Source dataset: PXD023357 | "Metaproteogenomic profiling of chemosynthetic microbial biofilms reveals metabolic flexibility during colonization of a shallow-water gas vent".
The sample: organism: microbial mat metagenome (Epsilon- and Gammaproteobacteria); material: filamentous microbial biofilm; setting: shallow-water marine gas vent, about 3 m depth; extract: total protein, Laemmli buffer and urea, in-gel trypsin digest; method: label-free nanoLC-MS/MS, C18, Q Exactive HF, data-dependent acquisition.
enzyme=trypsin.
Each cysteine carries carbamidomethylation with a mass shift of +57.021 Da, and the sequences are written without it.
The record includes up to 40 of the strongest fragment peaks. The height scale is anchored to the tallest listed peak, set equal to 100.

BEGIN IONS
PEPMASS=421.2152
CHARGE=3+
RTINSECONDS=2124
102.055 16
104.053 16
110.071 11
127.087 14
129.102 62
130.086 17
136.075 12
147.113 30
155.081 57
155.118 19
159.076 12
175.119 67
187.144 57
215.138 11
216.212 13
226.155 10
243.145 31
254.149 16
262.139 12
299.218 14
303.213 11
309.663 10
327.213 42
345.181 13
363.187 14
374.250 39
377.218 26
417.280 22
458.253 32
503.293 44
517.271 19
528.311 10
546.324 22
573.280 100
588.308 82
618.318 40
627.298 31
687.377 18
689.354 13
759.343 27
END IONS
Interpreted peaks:
* 573.280 = b5
* 175.119 = y1
* 503.293 = y4
* 327.213 = b3
* 618.318 = y5
* 374.250 = y3
* 458.253 = b4
* 243.145 = y4-H2O 2+
* 759.343 = b7
* 104.053 = immonium M
* 102.055 = immonium E
* 299.218 = a3
* 345.181 = y6 2+
* 689.354 = y6
* 303.213 = y2
* 309.663 = y5 2+
Candidate peptides:
* RGLMDADEAKR (99%)
Formula: C50H88N18O18S; Precursor error: -0.6 ppm; Share of listed intensity explained: 46%; Backbone bonds with an ion: 8 of 10; Observed mass: 1260.624 Da